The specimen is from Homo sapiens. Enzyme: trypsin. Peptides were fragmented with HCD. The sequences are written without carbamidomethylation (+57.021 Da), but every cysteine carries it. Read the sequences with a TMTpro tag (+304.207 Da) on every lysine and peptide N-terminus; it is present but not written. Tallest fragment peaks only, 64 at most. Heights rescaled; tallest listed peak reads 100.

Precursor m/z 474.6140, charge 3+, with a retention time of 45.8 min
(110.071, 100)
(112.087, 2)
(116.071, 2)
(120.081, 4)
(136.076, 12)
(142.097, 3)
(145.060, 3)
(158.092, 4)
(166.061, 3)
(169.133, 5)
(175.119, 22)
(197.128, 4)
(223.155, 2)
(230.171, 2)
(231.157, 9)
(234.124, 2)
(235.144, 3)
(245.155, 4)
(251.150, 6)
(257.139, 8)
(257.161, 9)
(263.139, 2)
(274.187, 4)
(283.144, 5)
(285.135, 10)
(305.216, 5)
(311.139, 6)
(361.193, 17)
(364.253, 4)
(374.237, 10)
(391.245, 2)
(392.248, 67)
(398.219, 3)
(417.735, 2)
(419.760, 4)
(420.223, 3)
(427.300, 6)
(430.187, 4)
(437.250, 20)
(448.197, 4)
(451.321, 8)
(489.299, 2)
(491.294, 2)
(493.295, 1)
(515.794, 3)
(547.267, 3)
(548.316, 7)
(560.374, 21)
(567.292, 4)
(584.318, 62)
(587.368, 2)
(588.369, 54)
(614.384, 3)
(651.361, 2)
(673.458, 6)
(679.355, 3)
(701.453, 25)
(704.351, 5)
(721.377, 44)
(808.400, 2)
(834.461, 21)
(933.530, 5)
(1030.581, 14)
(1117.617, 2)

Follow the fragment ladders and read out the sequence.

The precursor sits at m/z 474.6140 with charge 3+, so the neutral mass is 1420.820 Da.

The y series is read from the C-terminus and starts from water plus a proton (19.018):
y1 175.119: +156.101 = R
y2 274.187: +99.068 = V
y3 437.250: +163.063 = Y
y4 584.318: +147.068 = F
y5 721.377: +137.059 = H
y6 834.461: +113.084 = L/I
y7 933.530: +99.069 = V
y8 1030.581: +97.051 = P
What is left from the last y ion to MH+: 391.25 = S with the terminal +304.21

Reading from the N-terminal end, the b series starts at a proton (1.007):
b1 392.248: +391.241 = S with the terminal +304.21
b2 489.299: +97.051 = P
b3 588.369: +99.070 = V
b4 701.453: +113.084 = L/I

Answer: the peptide is SPVLHFYVR, with calculated mass 1420.815 Da. Caveat: nothing in these steps tells L from I.

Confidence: 99%
Assigned peaks:
110.071,imm H
112.087,imm R-NH3
120.081,imm F
136.076,imm Y
158.092,y1-NH3+
169.133,PV-CO internal
175.119,y1+
197.128,PV internal
223.155,LH-CO internal
235.144,YV-CO internal
251.150,LH internal
257.139,HF-CO internal
257.161,y2-NH3+
263.139,YV internal
274.187,y2+
283.144,FY-CO internal
285.135,HF internal
305.216,intact tag
311.139,FY internal
361.193,y5++
364.253,a1+
392.248,b1+
398.219,LHF internal
417.735,y6++
419.760,b5++
420.223,y3-NH3+
437.250,y3+
448.197,HFY internal
489.299,b2+
493.295,b6++
515.794,y8++
547.267,HFYV internal
560.374,a3+
567.292,y4-NH3+
584.318,y4+
588.369,b3+
673.458,a4+
701.453,b4+
704.351,y5-NH3+
721.377,y5+
834.461,y6+
933.530,y7+
1030.581,y8+